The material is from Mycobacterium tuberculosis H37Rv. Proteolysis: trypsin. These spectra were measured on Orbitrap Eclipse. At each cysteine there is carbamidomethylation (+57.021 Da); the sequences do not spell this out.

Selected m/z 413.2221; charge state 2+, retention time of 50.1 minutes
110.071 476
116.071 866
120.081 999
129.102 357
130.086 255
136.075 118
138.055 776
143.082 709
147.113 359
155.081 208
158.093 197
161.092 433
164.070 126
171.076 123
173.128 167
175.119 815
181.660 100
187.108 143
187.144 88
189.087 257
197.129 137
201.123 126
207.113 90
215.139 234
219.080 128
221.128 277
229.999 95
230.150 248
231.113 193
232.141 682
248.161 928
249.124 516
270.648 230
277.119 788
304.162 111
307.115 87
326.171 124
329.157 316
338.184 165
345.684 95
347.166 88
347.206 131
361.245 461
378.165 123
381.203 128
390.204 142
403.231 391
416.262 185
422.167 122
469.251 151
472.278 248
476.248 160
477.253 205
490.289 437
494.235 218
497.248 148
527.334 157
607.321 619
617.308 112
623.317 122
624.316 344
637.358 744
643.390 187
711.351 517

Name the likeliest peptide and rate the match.
STFELTK [0.99]

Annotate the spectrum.
120.081 -> Imm-F | 248.161 -> y2+ | 637.358 -> y5+ | 361.245 -> y3+ | 490.289 -> y4+ | 161.092 -> a2+ | 147.113 -> y1+ | 129.102 -> y1-H2O+ | 189.087 -> b2+ | 130.086 -> y1-NH3+ | 230.150 -> y2-H2O+ | 472.278 -> y4-H2O+ | 390.204 -> internal FEL | 171.076 -> b2-H2O+ | 378.165 -> internal TFE

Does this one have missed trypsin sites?
Missed sites: 0.

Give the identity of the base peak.
At m/z 120.081 the ion is Imm-F, which denotes the immonium ion of phenylalanine.

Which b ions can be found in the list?
b2.

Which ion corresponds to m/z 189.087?
m/z 189.087 is due to b2+, that is, the first 2 residues (ST), charge 1+.